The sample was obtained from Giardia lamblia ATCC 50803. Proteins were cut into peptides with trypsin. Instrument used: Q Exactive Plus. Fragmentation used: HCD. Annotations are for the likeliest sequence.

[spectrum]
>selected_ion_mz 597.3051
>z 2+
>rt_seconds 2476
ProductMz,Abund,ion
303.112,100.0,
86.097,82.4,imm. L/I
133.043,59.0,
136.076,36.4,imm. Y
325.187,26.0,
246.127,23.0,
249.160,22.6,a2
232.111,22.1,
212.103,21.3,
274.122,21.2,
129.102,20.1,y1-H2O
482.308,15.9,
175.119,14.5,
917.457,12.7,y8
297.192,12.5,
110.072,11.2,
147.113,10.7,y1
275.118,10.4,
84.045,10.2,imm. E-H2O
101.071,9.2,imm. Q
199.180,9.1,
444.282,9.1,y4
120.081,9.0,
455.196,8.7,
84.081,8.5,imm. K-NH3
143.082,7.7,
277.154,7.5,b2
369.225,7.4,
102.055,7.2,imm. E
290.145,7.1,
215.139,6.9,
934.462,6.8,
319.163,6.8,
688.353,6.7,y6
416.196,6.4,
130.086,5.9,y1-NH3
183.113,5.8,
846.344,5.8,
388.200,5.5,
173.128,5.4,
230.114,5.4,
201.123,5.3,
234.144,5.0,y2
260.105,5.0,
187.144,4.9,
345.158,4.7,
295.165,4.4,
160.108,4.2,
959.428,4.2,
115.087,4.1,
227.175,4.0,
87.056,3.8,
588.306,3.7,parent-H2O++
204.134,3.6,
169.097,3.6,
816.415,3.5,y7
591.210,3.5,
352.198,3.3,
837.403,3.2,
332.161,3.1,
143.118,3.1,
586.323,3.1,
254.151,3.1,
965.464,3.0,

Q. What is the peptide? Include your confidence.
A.
#1 YLTQDEPLSK	99%

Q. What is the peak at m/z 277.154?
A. Identity of m/z 277.154: b2 - the first 2 residues (YL), charge 1+.

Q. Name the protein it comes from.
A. Uncharacterized protein (GL50803_005186, A8B594, Giardia intestinalis), residues 919 to 928.

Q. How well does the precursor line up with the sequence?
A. From the calculated m/z, 597.3061, an error of -1.6 ppm follows.

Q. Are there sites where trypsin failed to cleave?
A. No missed sites.